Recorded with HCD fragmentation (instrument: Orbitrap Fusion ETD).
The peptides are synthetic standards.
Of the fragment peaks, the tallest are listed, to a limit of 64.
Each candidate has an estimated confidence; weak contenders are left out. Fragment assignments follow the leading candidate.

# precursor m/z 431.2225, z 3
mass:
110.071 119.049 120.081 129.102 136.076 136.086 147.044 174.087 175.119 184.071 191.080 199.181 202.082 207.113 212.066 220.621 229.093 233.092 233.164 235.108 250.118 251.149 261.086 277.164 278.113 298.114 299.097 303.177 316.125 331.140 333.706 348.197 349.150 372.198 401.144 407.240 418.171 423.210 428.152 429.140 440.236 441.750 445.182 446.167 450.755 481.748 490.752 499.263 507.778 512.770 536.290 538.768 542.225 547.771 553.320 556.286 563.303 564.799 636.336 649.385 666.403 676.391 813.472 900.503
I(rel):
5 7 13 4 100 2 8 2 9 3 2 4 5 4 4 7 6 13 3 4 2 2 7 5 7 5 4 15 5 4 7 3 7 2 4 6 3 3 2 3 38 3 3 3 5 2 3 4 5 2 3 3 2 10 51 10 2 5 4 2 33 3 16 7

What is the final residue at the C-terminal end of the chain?
That is arginine (R).

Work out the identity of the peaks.
110.071 [imm. H] | 120.081 [imm. F] | 136.076 [imm. Y] | 174.087 [int NS-CO] | 175.119 [y1] | 184.071 [int NS-H2O] | 202.082 [int NS] | 207.113 [int SF-CO] | 220.621 [y3 2+] | 229.093 [int NN] | 235.108 [int SF] | 250.118 [a2] | 251.149 [int LH] | 261.086 [b2-NH3] | 277.164 [y4 2+] | 278.113 [b2] | 298.114 [int NNS-H2O] | 303.177 [y2] | 316.125 [int NNS] | 331.140 [int NSF-H2O] | 333.706 [y5 2+] | 348.197 [int SFI] | 349.150 [int NSF] | 407.240 [y6 2+] | 423.210 [y3-NH3] | 440.236 [y3] | 441.750 [y7-H2O 2+] | 450.755 [y7 2+] | 499.263 [y8-NH3 2+] | 507.778 [y8 2+] | 536.290 [y4-NH3] | 553.320 [y4] | 556.286 [y9-NH3 2+] | 564.799 [y9 2+] | 666.403 [y5] | 813.472 [y6] | 900.503 [y7]

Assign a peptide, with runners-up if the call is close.
YNNSFILHQR
Probability correct: 0.99

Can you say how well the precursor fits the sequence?
Expected m/z 431.2229; deviation -1.0 ppm.

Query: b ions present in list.
b2.

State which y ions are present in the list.
y1, y2, y3, y4, y5, y6, y7, y8 and y9.